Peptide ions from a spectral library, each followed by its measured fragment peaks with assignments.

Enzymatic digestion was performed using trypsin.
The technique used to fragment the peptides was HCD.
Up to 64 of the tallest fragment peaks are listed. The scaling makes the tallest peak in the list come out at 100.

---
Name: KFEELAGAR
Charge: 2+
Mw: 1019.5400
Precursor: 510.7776
productMz: [101.1072,115.0865,120.0807,129.1021,136.0756,143.0813,157.0970,158.0922,175.1187,178.3157,178.3223,186.0871,212.1026,231.1488,233.0919,235.1074,250.1183,257.1241,258.1598,259.1436,272.1349,276.1703,278.1132,289.1616,303.1769,304.1289,332.1237,349.1504,374.2143,375.1657,387.2022,388.1894,392.1926,401.1782,403.1610,418.2043,420.1874,423.1924,445.2112,446.2031,474.1978,487.2982,491.2245,502.2635,514.2615,531.2880,585.2979,602.3250,616.3404,645.3673,727.3722,745.3828,765.3879,775.3721,833.4279,862.4042,879.4307,890.4001,892.4509,902.4364,923.4127,933.4410,950.4675,961.4355]
h: [2,18,2,27,7,22,2,2,10,5,2,6,2,4,3,2,23,23,2,3,4,3,8,19,2,3,4,10,8,8,2,3,8,4,6,22,6,4,3,6,2,10,2,10,3,63,3,100,15,3,3,42,52,7,2,15,37,2,51,2,2,5,4,8]
ann: ["a1+",null,"Imm-F",null,null,null,null,"y1-NH3+","y1+",null,null,null,null,null,null,null,null,null,"b2-H2O+","b2-NH3+",null,"b2+",null,null,"y3+",null,null,null,"y4+",null,"b3-H2O+","b3-NH3+",null,null,null,null,null,null,null,null,null,"y5+",null,"precursor-NH3++",null,null,null,null,"y6+",null,"y7-H2O+","y7+",null,null,null,null,null,null,"y8+",null,null,null,null,null]
Probability correct: 0.99

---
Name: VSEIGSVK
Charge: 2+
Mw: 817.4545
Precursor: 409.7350
productMz: [102.0550,120.0808,129.1022,130.0862,136.0757,141.1022,147.1127,159.1127,169.0970,173.1283,175.1188,178.3188,187.1076,189.0869,197.1283,199.0711,201.1232,207.1127,215.1388,217.0817,221.1282,225.1232,226.1185,228.1706,237.1232,240.1341,246.1811,258.1447,298.1396,302.1346,311.2076,316.1501,317.2181,329.2182,330.1657,333.2130,339.2025,351.1660,369.1767,372.2238,373.1715,387.1872,390.2344,424.1825,438.1977,442.1931,456.2085,460.2037,468.2448,474.2191,485.3081,503.3183,527.2814,537.2665,547.3079,555.2764,573.2872,614.3500,618.3447,632.3605,701.3819,705.3766,719.3925,729.3763]
h: [6,3,12,5,4,3,16,30,7,5,4,4,18,5,4,4,3,2,3,10,2,2,4,2,2,4,14,4,8,3,2,2,2,2,3,10,3,5,7,6,3,5,34,2,3,5,7,4,3,4,3,37,3,2,2,5,2,11,6,34,12,15,100,3]
ann: ["Imm-E",null,"y1-H2O+","y1-NH3+",null,null,"y1+","a2+","b2-H2O+",null,null,null,"b2+","internal SE-CO",null,"internal SE-H2O",null,null,null,"internal SE",null,null,null,"y2-H2O+",null,"internal IGS-H2O","y2+","internal IGS","b3-H2O+",null,null,"b3+",null,null,"internal SEI","y3+",null,null,null,"y4-H2O+",null,"internal SEIG","y4+",null,null,null,null,null,"b5-H2O+",null,"y5-H2O+","y5+",null,null,null,"b6-H2O+","b6+","y6-H2O+",null,"y6+","y7-H2O+",null,"y7+",null]
Probability correct: 0.99

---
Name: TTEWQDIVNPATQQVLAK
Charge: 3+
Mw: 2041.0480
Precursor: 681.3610
productMz: [159.0915,169.0970,175.1075,178.3149,178.3215,185.0919,201.1231,203.1024,207.1125,212.1027,214.1184,218.1497,235.1074,244.0926,298.1184,314.1344,315.1446,331.2338,332.1449,348.1917,357.1766,358.1721,430.1720,430.3022,457.2413,469.2770,478.2820,518.2238,526.2614,535.3030,541.2034,558.3603,559.2141,619.3442,625.3303,646.2830,669.3928,672.2979,686.4186,738.4135,743.2988,761.3091,782.3694,782.8708,787.4665,807.4590,809.4513,838.3715,846.3987,847.8893,856.3826,858.5033,874.3932,920.5431,937.5452,955.5555,973.4613,1051.5894,1052.5814,1069.5983,1080.5657,1087.5024,1168.6672,1179.6353]
h: [11,7,13,8,9,16,7,14,19,8,13,16,13,8,7,17,7,13,10,6,6,5,12,9,6,20,48,9,7,6,8,14,8,13,11,9,6,7,20,7,11,43,5,6,85,6,5,8,6,7,15,26,29,5,18,100,13,7,7,32,12,11,8,5]
ann: ["Imm-W","internal PA","a2+",null,null,"b2-H2O+","y2-NH3+","b2+",null,"internal NP","internal VN","y2+",null,"internal QD",null,"b3-H2O+","internal WQ","y3+","b3+",null,"internal QDI","internal TQQ","internal WQD","y4+","internal TQQV","y9-H2O++","y9++","b4+","internal PATQQ","y10++",null,"y5+","internal EWQD",null,"internal PATQQV","b5+","y6-NH3+",null,"y6+",null,"b6-H2O+","b6+",null,null,"y7+",null,null,null,"a7+",null,"b7-H2O+","y8+","b7+",null,"y9-H2O+","y9+","b8+","y10-H2O+","y10-NH3+","y10+",null,"b9+","y11+",null]
Probability correct: 0.90

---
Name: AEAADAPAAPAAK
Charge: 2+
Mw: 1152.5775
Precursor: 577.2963
productMz: [115.0865,143.0813,147.1126,155.0813,169.0969,173.0919,178.3156,187.0711,201.0867,218.1496,226.1184,227.1024,240.1340,254.1133,258.1081,272.1237,274.1870,284.1238,289.1867,298.1394,300.1186,301.1504,311.1711,313.1867,315.1661,329.1452,332.1270,341.1453,343.1609,355.0695,355.1608,368.2288,369.1400,369.1767,386.2394,387.1505,400.1825,408.2238,412.1824,413.1664,422.1666,426.1980,440.1772,451.2657,457.2765,458.1877,479.2245,479.2607,484.2034,497.2350,501.2301,511.2141,528.3135,529.2245,550.2976,568.2722,607.3550,625.3660,665.3243,696.4026,793.4191,811.4295,882.4662,953.5031]
h: [3,7,2,5,3,29,3,2,60,4,1,3,8,3,20,42,3,2,1,3,3,3,4,8,4,7,1,2,6,4,3,3,7,1,56,5,2,3,3,3,2,4,8,1,11,10,1,7,3,2,1,2,6,3,2,3,2,100,2,32,1,47,28,31]
ann: ["internal AA-CO","internal AA","y1+",null,"internal AP","a2+",null,"internal AD","b2+","y2+",null,null,"internal APA","b3-H2O+","internal AAD","b3+",null,"internal DAP","y3+",null,null,null,"internal APAA","y7++","a4+","internal AADA",null,null,"b4+",null,"internal ADAP","y4-H2O+",null,null,"y4+","internal EAAD",null,"internal PAAPA",null,null,null,null,"b5-H2O+",null,"y5+","b5+",null,"internal PAAPAA",null,null,"a6+","b6-H2O+","y6+","b6+",null,null,null,"y7+",null,"y8+","y9-H2O+","y9+","y10+","y11+"]
Probability correct: 0.99

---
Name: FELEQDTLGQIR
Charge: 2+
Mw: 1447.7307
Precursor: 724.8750
productMz: [129.1022,175.0899,175.1189,178.3172,179.0484,186.0913,197.1284,203.0848,213.1597,215.1389,225.1232,240.0978,243.1339,244.0927,249.1234,258.1084,268.1655,277.1183,288.2030,312.2282,316.1689,326.1169,333.1882,355.1246,371.1925,381.1635,390.2023,404.2253,416.2617,456.1727,456.7488,465.7542,473.2832,486.2196,491.2503,516.2966,517.3083,519.2450,586.3671,631.3521,687.4147,732.3999,784.4309,802.4417,845.4838,895.4633,902.4508,912.4895,913.4750,930.5002,946.5311,1015.5339,1023.5211,1041.5316,1059.5427,1075.5735,1114.5846,1132.5952,1136.6049,1155.6039,1172.6262,1245.6786,1283.6582,1301.6676]
h: [3,7,14,4,3,4,5,17,5,15,3,3,19,3,51,4,3,100,10,3,4,4,4,2,6,2,20,7,7,3,7,3,49,4,4,2,3,8,22,6,47,19,4,66,12,4,11,8,18,91,21,5,8,12,81,8,4,38,5,5,63,6,3,5]
ann: [null,null,"y1+",null,null,null,"internal TL-H2O",null,null,"internal TL","internal EL-H2O","internal EQ-H2O","internal EL","internal QD","a2+","internal EQ",null,"b2+","y2+",null,null,null,null,null,"internal LEQ",null,"b3+",null,"y3+",null,"y8-H2O++","y8++","y4+","internal LEQD","a4+",null,null,"b4+","y5+",null,"y6+",null,"y7-H2O+","y7+",null,null,null,"y8-H2O+","y8-NH3+","y8+",null,null,null,"y9-H2O+","y9+",null,null,null,null,"y10-NH3+","y10+",null,"y11-H2O+","y11+"]
Probability correct: 0.99

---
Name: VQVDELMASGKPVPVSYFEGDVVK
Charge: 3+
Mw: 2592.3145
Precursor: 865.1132
productMz: [169.1334,178.3197,186.1235,194.0810,197.1283,200.1392,211.1075,215.1024,228.1341,245.0768,246.1811,273.1556,327.2026,344.1453,344.1928,345.2496,358.1607,442.2295,455.1775,457.2285,469.2770,472.2033,475.2334,489.2010,517.2980,540.3137,560.2378,568.2615,571.2719,585.2877,588.2686,620.3163,646.3402,659.3063,671.3539,684.3558,782.4238,793.4089,810.9349,854.4505,886.4346,889.9692,895.3821,931.4534,955.4895,994.4516,1012.0311,1028.5082,1043.5035,1076.5522,1093.5182,1127.5747,1134.0657,1142.5703,1183.5994,1190.5751,1239.1156,1239.6230,1338.6899,1354.7002,1435.7437,1620.8596,1707.8903,1779.9313]
h: [15,15,14,5,10,9,27,4,99,7,10,10,11,10,7,7,13,5,7,10,13,5,7,7,13,10,7,5,7,5,5,16,10,7,10,7,4,17,6,9,4,18,8,4,21,6,14,8,41,10,5,9,31,9,47,5,7,94,6,7,100,7,7,5]
ann: ["internal PV-CO",null,"internal GK",null,"internal PV","a2+","b2-NH3+","internal VD","b2+","internal DE","y2+","internal SGK","b3+","internal VDE","internal ASGK","y3+","internal DEL","b4+",null,"internal VDEL",null,"internal QVDE",null,"internal DELM","y5+",null,null,null,"b5+",null,null,"y11++","y6+",null,null,"b6+","y14++","y7+","y15++","y16++","b8+","y17++",null,null,"y18++",null,"y19++",null,"y9+","y20++",null,null,"y21++","y10+","y22++",null,"y23-NH3++","y11+","y12+","b13+","y13+","y15+","y16+",null]
Probability correct: 0.99